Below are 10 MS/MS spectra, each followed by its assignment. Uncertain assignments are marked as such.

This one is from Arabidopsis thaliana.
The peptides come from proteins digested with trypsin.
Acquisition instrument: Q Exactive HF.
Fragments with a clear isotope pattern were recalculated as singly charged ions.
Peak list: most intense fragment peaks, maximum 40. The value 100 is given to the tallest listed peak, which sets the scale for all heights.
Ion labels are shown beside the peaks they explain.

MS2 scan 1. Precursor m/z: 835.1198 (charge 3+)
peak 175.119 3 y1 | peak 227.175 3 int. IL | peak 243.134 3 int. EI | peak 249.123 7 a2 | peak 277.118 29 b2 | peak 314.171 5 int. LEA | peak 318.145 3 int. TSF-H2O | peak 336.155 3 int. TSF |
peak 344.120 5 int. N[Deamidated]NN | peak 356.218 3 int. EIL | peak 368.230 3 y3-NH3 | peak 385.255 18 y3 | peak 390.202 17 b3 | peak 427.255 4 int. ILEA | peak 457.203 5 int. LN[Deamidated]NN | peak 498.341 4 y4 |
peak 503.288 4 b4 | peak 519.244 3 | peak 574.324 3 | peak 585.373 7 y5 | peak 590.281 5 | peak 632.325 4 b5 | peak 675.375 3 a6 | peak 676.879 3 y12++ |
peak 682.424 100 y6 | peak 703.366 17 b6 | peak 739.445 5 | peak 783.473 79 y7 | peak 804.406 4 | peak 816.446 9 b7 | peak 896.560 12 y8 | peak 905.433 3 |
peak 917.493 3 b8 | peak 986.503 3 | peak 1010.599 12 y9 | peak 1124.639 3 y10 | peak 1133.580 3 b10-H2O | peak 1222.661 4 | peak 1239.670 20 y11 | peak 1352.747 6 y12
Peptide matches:
* FEILEAITSFLN[Deamidated]NNITPSLPLR, probable, 90%
* FEILEAITSFLNN[Deamidated]NITPSLPLR, outside chance, 5%
Precursor error: +0.2 ppm; Share of listed intensity explained: 93%; Cleavages seen: 18 of 21; Measured neutral mass: 2502.338 Da

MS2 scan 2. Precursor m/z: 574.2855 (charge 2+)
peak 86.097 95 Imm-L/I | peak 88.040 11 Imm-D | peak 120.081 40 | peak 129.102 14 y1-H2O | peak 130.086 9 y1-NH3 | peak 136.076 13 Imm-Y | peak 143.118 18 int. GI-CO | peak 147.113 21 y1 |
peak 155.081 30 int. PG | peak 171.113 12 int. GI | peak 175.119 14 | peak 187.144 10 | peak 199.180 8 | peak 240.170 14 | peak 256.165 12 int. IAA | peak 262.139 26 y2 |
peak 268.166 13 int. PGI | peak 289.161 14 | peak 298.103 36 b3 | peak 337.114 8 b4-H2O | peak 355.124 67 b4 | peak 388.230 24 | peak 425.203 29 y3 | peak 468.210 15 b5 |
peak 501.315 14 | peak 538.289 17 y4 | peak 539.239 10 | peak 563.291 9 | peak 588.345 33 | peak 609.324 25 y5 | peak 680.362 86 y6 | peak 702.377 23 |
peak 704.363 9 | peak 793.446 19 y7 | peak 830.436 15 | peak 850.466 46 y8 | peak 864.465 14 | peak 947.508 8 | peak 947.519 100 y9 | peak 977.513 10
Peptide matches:
* [Formyl]-GDPGIAALYDK, probable, 90%
Precursor error: +0.6 ppm; Share of listed intensity explained: 73%; Cleavages seen: 9 of 10; Measured neutral mass: 1146.556 Da

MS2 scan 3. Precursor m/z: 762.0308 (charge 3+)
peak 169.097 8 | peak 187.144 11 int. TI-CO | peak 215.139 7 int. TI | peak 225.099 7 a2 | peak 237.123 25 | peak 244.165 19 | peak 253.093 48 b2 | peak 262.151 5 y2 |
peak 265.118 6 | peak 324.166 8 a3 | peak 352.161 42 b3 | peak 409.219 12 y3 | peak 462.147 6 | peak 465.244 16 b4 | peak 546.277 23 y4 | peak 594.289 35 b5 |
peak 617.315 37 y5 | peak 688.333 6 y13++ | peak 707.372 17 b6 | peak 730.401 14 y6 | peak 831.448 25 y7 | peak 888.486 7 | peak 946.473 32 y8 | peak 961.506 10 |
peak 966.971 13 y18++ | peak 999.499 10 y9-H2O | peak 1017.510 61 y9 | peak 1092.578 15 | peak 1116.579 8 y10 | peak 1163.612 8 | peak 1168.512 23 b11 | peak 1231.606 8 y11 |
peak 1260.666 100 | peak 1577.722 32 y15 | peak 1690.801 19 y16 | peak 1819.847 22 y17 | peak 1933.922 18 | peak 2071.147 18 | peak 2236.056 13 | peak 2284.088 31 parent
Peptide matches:
* [Formyl]-SHVLEISDGSDVADTIAHFSR, probable, 85%
* S[Formyl]HVLEISDGSDVADTIAHFSR, outside chance, 5%
Precursor error: -2.7 ppm; Share of listed intensity explained: 69%; Cleavages seen: 16 of 20; Measured neutral mass: 2283.071 Da

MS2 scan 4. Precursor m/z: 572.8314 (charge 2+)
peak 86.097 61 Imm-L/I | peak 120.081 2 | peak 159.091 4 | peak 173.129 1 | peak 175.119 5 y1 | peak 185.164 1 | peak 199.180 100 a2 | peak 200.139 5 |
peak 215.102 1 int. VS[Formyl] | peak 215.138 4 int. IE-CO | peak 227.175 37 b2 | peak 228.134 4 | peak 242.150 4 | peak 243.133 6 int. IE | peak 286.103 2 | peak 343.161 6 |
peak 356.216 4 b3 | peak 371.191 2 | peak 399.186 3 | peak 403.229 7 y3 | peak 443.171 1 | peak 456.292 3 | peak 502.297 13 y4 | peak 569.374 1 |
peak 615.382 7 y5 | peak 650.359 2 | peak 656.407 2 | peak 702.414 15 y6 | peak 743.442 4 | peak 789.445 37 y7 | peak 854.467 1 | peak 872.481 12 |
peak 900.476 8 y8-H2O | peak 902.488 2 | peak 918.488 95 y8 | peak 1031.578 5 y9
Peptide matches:
* LIESSIVS[Formyl]IR, probable, 90%
Precursor error: -1.5 ppm; Share of listed intensity explained: 86%; Cleavages seen: 8 of 9; Measured neutral mass: 1143.648 Da

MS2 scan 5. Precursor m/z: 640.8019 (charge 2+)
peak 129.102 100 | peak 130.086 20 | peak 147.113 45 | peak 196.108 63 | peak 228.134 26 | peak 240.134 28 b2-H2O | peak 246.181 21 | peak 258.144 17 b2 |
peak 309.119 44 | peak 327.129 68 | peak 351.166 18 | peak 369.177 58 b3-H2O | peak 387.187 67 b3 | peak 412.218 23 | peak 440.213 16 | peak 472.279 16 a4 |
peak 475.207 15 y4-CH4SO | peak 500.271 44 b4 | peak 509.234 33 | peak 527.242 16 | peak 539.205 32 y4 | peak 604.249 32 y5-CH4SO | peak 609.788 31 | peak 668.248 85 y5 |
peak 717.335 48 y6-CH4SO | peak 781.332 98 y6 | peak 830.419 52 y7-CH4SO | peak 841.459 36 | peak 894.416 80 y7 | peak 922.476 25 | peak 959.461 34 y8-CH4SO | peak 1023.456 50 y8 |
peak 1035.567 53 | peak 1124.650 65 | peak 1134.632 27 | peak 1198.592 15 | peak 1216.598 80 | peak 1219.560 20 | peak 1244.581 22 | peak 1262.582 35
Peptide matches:
* [Formyl]-TKELLEC[Carbamidomethyl]M[Oxidation]GR, favoured, 80%
* T[Formyl]KELLEC[Carbamidomethyl]M[Oxidation]GR, outside chance, 10%
Measured neutral mass: 1279.589 Da

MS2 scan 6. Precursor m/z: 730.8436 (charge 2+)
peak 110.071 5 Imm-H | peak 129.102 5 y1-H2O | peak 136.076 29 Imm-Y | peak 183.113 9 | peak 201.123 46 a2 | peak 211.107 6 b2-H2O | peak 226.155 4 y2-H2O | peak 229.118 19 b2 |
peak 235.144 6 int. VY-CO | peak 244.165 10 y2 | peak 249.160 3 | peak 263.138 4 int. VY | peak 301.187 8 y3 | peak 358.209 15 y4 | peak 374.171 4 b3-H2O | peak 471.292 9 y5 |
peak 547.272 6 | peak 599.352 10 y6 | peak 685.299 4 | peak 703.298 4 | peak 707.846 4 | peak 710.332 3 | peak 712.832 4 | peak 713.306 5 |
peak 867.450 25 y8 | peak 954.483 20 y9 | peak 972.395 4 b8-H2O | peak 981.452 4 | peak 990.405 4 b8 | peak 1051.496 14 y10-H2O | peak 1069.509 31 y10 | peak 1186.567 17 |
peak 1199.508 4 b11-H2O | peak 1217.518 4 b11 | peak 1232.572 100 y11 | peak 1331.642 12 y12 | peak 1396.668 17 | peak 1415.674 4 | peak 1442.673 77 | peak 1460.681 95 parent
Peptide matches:
* EVYS[Formyl]SHMQLGGPK, probable, 90%
Precursor error: -2.7 ppm; Share of listed intensity explained: 75%; Cleavages seen: 10 of 12; Measured neutral mass: 1459.673 Da

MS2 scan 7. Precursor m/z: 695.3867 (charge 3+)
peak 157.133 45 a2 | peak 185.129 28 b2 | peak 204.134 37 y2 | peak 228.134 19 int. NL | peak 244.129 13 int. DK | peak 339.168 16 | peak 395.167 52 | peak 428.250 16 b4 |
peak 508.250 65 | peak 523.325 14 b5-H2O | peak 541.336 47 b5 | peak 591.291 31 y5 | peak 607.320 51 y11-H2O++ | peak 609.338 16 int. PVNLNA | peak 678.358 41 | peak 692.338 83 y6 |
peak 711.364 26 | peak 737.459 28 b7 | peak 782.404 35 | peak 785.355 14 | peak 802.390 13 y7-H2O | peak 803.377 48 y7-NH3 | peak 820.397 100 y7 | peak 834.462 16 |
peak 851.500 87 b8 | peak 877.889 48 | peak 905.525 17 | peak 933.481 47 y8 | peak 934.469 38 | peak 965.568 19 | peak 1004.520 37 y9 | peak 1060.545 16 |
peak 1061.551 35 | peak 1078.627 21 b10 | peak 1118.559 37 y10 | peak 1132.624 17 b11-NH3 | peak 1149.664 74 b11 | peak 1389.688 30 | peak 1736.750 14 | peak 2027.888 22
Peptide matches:
* ALDKLPVNLNALQTC[Carbamidomethyl]NIGK selected as M+2, secure, 99%
Share of listed intensity explained: 64%; Cleavages seen: 12 of 18; Measured neutral mass: 2083.138 Da (M+2 peak)

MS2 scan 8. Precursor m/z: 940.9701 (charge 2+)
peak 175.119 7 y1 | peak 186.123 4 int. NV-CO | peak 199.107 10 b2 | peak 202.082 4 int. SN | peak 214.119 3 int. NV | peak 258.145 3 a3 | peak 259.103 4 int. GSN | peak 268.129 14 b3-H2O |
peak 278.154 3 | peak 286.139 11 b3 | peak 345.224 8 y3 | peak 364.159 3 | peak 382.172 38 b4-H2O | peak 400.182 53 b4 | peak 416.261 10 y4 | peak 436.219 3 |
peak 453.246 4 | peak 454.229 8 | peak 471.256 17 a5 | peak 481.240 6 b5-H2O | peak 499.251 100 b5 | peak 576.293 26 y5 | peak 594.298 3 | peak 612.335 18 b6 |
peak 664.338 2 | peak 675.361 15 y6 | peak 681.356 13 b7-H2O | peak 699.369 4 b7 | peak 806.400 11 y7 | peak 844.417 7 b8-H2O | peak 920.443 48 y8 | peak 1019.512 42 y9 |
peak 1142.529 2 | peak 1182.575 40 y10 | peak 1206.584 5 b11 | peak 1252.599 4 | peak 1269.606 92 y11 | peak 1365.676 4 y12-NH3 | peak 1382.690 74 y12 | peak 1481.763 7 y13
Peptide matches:
* [Formyl]-IGSNVLSYVNMVC[Carbamidomethyl]AGLR, probable, 85%
Precursor error: -1.5 ppm; Share of listed intensity explained: 95%; Cleavages seen: 14 of 16; Measured neutral mass: 1879.926 Da

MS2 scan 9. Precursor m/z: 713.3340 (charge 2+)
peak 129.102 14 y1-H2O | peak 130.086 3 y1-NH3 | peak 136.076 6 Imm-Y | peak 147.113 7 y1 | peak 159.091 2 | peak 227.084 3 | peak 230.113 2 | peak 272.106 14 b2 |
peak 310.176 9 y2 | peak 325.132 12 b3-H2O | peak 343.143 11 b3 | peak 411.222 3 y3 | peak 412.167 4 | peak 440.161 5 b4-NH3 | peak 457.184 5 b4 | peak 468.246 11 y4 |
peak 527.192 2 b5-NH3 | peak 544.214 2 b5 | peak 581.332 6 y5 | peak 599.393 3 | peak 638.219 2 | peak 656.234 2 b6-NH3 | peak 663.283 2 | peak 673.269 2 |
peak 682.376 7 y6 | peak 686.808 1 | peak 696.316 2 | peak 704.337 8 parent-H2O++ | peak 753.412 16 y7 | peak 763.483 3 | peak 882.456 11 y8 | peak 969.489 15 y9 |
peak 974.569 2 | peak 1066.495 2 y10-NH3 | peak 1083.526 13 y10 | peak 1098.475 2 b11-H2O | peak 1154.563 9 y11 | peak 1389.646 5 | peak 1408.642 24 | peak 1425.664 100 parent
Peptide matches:
* C[Pyro-carbamidomethyl]KANSEATLGTYK, favoured, 75%
Measured neutral mass: 1424.653 Da

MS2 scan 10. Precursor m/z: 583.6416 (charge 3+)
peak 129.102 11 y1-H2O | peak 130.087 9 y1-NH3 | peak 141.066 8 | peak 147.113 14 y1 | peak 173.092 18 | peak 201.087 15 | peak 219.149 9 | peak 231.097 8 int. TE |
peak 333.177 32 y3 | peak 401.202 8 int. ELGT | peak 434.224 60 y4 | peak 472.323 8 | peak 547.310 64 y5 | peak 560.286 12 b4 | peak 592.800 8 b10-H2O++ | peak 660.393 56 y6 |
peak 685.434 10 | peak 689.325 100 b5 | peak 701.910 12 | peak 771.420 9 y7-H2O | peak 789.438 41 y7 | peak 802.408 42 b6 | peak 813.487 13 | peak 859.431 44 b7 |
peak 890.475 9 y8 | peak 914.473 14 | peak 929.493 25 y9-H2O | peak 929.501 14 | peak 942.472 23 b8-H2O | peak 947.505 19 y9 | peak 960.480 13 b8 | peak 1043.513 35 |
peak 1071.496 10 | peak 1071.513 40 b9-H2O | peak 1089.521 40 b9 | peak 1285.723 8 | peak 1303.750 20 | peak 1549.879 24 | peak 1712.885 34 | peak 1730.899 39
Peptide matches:
* [Formyl]-FVREELGTELLTGEK, favoured, 75%
Measured neutral mass: 1747.903 Da